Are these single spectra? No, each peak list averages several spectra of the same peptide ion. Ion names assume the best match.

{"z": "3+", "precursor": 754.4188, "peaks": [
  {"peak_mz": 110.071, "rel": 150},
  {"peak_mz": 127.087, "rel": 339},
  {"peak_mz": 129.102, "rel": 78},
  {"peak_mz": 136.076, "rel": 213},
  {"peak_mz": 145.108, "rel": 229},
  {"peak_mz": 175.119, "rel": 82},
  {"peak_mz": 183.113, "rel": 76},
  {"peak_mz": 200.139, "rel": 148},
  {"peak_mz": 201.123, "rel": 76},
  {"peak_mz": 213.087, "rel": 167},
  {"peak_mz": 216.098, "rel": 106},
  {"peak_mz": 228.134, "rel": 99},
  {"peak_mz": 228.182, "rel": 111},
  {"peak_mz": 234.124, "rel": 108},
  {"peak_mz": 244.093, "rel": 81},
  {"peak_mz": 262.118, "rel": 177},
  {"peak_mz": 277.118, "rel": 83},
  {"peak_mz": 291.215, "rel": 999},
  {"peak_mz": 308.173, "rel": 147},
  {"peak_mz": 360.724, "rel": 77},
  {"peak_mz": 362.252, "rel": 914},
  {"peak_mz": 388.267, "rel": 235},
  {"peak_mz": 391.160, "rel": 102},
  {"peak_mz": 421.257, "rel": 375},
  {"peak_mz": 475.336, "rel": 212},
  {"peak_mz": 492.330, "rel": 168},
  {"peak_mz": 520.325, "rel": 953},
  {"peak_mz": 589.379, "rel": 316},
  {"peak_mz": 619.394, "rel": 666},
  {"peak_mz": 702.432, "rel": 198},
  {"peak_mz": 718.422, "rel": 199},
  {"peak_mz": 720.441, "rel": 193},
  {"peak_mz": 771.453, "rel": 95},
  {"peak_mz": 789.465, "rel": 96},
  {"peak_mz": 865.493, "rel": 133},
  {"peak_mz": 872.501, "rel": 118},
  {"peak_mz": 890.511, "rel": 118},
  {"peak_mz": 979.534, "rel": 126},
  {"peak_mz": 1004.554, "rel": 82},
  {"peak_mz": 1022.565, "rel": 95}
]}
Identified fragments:
291.215,y1
520.325,b3
362.252,y2
619.394,b4
421.257,b2
589.379,y4
145.108,tag ion
136.076,immonium Y
475.336,y3
718.422,y5
702.432,b5-18
720.441,b5
262.118,int(FN)
492.330,a3
200.139,int(NI-28)
308.173,b1
865.493,y6
979.534,y7
890.511,b7-18
234.124,int(FN-28)
216.098,int(TN)
391.160,int(NFE)
228.134,int(NI)
789.465,b6-18
1022.565,b8
277.118,int(FE)
1004.554,b8-18
244.093,int(EN)
201.123,int(VT)
183.113,int(VT-18)
Matches: {"(+144.10)-YLVVTSTNIFNFENIAK(+144.10)": "very strong, 99%"}
Elemental formula: C100[13C]6H165N23[15N]2O29; Intensity explained: 84%; Bonds covered: 13 of 16

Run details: Source species: Plasmodium falciparum. Acquired with HCD fragmentation.